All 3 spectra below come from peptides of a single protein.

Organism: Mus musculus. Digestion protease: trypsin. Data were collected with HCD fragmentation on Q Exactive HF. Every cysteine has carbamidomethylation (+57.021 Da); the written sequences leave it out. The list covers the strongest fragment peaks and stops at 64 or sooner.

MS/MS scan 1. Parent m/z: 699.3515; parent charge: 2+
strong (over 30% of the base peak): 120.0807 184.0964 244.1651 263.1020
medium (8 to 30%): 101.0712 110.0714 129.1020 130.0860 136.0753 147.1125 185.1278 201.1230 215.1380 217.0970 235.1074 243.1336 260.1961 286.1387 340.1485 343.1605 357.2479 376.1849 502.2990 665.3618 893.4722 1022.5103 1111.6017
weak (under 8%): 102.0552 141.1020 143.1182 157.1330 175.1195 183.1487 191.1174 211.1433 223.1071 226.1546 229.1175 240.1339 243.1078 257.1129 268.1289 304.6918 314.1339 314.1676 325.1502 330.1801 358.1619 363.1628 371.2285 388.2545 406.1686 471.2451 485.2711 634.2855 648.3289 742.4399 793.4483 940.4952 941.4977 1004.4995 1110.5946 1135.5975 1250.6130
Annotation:
  147.11 y1
  260.20 y2
  388.25 y3
  502.30 y4
  665.36 y5
  893.47 y6
  1022.51 y7
  1135.60 y8
  1250.61 y9
  263.10 b2
  376.18 b3
  129.10 y1-H2O
  130.09 y1-NH3
  371.23 y3-NH3
  485.27 y4-NH3
  648.33 y5-NH3
  1004.50 y7-H2O
  235.11 a2
  201.12 internal DL-CO
  215.14 internal LE-CO
  229.12 internal DL
  243.11 internal NQ
  243.13 internal LE
  340.15 internal EK(+100.02)-H2O
  358.16 internal EK(+100.02)
  406.17 internal YNQ
  471.25 internal LEK(+100.02)
  634.29 internal K(+100.02)YNQ
  101.07 immonium Q
  102.06 immonium E
  120.08 immonium F
  136.08 immonium Y
Candidates, best first: {"FDLEK(+100.02)YNQLK": "99%"}

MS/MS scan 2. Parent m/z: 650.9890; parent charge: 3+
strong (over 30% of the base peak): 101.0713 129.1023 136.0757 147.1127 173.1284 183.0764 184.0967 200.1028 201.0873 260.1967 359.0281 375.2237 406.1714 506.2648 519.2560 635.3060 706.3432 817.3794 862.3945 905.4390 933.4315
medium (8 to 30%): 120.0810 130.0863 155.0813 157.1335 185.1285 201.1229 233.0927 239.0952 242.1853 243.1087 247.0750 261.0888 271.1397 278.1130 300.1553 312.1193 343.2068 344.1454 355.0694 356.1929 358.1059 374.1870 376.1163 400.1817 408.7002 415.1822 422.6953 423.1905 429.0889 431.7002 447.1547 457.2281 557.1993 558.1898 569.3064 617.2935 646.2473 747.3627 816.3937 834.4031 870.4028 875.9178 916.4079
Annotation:
  147.11 y1
  260.20 y2
  375.22 y3
  506.26 y4
  635.31 y5
  706.34 y6
  834.40 y7
  905.44 y8
  278.11 b2
  406.17 b3
  519.26 b4
  747.36 b5
  374.19 b5++
  862.39 b6
  431.70 b6++
  933.43 b7
  129.10 y1-H2O
  130.09 y1-NH3
  242.19 y2-H2O
  617.29 y5-H2O
  816.39 y7-H2O
  817.38 y7-NH3
  408.70 y7-H2O++
  261.09 b2-NH3
  422.70 b6-H2O++
  423.19 b6-NH3++
  916.41 b7-NH3
  157.13 internal AI-CO
  183.08 internal AE-H2O
  185.13 internal AI
  200.10 internal AQ
  201.09 internal AE
  243.11 internal NQ
  247.08 internal MD
  271.14 internal AQA
  300.16 internal DAI
  344.15 internal K(+100.02)D
  356.19 internal NQL
  358.11 internal EMD-H2O
  376.12 internal EMD
  400.18 internal AQAE
  415.18 internal K(+100.02)DA
  447.15 internal AEMD
  457.23 internal LK(+100.02)D
  101.07 immonium Q
  136.08 immonium Y
Candidates, best first: {"YNQLK(+100.02)DAIAQAEMDLK": "99%"}

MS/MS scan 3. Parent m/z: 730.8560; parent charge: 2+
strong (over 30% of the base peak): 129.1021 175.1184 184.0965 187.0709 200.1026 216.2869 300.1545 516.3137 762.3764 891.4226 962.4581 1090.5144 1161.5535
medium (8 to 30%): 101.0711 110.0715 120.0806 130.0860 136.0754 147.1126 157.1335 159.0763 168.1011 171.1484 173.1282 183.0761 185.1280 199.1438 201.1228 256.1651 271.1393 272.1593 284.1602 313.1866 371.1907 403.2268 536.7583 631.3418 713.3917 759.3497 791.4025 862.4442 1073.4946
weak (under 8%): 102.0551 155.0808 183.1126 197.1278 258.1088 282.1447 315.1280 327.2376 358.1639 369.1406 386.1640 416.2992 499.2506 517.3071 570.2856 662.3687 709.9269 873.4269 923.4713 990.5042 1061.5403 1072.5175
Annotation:
  175.12 y1
  403.23 y2
  516.31 y3
  631.34 y4
  762.38 y5
  891.42 y6
  962.46 y7
  1090.51 y8
  1161.55 y9
  187.07 b2
  300.15 b3
  371.19 b4
  499.25 b5
  570.29 b6
  1072.52 y8-H2O
  1073.49 y8-NH3
  536.76 y8-H2O++
  282.14 b3-H2O
  159.08 a2
  272.16 a3
  157.13 internal AI-CO
  185.13 internal AI
  200.10 internal AQ
  256.17 internal AIA
  271.14 internal AQA
  313.19 internal IAQ
  101.07 immonium Q
  102.06 immonium E
Candidates, best first: {"DAIAQAEMDLK(+100.02)R": "99%"}

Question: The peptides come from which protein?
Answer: Calcium uniporter protein, mitochondrial (Mcu, Q3UMR5).

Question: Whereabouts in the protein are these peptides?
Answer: FDLEKYNQLK (311-320), YNQLKDAIAQAEMDLK (316-331), DAIAQAEMDLKR (321-332).

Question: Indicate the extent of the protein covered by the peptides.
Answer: In residues: 22 of 350, or 6%.